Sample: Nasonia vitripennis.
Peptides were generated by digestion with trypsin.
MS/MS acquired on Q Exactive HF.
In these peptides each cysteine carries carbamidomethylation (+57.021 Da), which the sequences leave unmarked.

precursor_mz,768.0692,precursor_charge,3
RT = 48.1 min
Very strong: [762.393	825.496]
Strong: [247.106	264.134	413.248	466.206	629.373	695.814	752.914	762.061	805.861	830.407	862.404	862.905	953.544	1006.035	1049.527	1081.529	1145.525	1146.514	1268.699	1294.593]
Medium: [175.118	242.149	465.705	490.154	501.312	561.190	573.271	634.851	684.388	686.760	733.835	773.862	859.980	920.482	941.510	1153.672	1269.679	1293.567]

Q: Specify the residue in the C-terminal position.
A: R (arginine).

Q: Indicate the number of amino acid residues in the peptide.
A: 20 residues in total.

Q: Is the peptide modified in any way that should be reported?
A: Yes, this peptide carries deamidation on N9.

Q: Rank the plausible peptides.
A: QYEYTIHVN(deam)AEKPVQGAVVR
Probability correct: 98%
Alternative assignments: none found

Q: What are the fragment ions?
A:
- y1, 175.118
- a2, 264.134
- y8++, 413.248
- y5, 501.312
- y6, 629.373
- y12++, 634.851
- y13++, 684.388
- y14++, 752.914
- p-H2O+++, 762.061
- p-NH3+++, 762.393
- y8, 825.496
- y16++, 859.980
- y17++, 941.510
- y18++, 1006.035
- y11, 1153.672
- y12, 1268.699

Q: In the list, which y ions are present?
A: y1, y5, y6, y8, y11, y12, y13, y14, y16, y17 and y18.

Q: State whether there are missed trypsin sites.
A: No missed cleavages.

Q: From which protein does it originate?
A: Uncharacterized protein (A0A7M7PXX6), residues 523 to 542; the same sequence is also encoded elsewhere (other genes: 1).